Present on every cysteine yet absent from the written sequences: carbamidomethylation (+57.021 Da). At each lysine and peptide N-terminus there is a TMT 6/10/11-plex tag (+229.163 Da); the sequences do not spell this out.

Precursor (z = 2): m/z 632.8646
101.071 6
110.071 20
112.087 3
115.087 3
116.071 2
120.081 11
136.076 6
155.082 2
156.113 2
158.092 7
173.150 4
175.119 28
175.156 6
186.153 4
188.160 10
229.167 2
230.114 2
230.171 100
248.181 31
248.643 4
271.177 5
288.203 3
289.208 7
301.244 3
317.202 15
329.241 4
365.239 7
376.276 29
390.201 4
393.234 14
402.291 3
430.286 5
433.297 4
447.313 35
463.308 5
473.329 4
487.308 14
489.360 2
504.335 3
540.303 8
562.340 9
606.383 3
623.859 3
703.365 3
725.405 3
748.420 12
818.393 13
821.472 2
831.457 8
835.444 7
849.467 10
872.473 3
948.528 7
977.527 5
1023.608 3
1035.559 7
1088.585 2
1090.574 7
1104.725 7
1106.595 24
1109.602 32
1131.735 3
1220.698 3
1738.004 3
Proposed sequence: SLGFNTQIR - 0.99
Chemical formula: C53[13C]4H94N15[15N]O16
Error: +0.6 ppm
Backbone bonds with an ion: 7 of 8
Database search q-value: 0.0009
Measured neutral mass: 1263.715 Da
Identified fragments: 101.071 is Imm-Q, 112.087 is Imm-R-NH3, 120.081 is Imm-F, 158.092 is y1-NH3, 175.119 is y1, 230.171 is intact tag, 271.177 is y2-NH3, 288.203 is y2, 289.208 is a1, 317.202 is b1, 402.291 is a2, 430.286 is b2, 487.308 is b3, 623.859 is prec-H2O(2+), 748.420 is b5, 821.472 is a6, 831.457 is b6-H2O, 835.444 is y7, 849.467 is b6, 948.528 is y8, 977.527 is b7

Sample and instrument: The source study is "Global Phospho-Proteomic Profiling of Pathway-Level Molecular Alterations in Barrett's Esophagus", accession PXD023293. The material is from Homo sapiens. The sample was digested using trypsin. Spectra were acquired on Q Exactive HF-X. Fragment peaks have been charge-reduced to 1+ wherever their charge could be determined.